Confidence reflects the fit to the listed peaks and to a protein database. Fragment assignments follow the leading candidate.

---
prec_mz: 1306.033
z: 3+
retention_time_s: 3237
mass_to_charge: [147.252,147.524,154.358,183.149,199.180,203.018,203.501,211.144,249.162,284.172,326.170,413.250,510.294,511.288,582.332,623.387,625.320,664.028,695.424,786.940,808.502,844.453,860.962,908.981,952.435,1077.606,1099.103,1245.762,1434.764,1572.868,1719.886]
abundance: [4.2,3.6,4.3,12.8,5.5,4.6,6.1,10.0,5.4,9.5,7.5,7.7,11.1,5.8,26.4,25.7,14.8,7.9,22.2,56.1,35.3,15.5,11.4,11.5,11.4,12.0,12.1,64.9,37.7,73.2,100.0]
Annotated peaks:
* 284.172 = y2+
* 582.332 = y5+
* 695.424 = y6+
* 808.502 = y7+
* 1245.762 = y11+
* 623.387 = y11++
* 1572.868 = y14+
* 786.940 = y14++
* 844.453 = y15++
* 1099.103 = y20++
* 413.250 = b3+
* 1077.606 = b9+
* 1434.764 = b12+
* 1719.886 = b15+
* 908.981 = b16++
* 199.180 = a2+
* 183.149 = internal PL-CO
* 211.144 = internal PL
* 326.170 = internal LDP
* 510.294 = internal PLLAD
* 625.320 = internal PLLADD
Peptide call: LIWTIAEHIDLEGLDPLLADDPDDPLNIIIANIHK
Conf.: strong, 90%
Other possibilities: -
Elemental formula: C179H283N43O55
Theoretical neutral mass: 3915.0670 Da
Explained intensity: 90%
Bonds covered: 12 of 34
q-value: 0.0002
Observed mass: 3915.077 Da
Residues the ladder does not order: L1-W3, T4-I9, D10-E12, G13-D15, L17-D20, P22-D24, P25-I28, A31-I33, H34-K35

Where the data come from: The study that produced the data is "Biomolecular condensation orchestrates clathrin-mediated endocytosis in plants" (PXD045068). The sample under study is from Arabidopsis thaliana. Sample details: strain: PSB-D; material: cell suspension culture. The digesting enzyme was trypsin. Instrument: Q Exactive.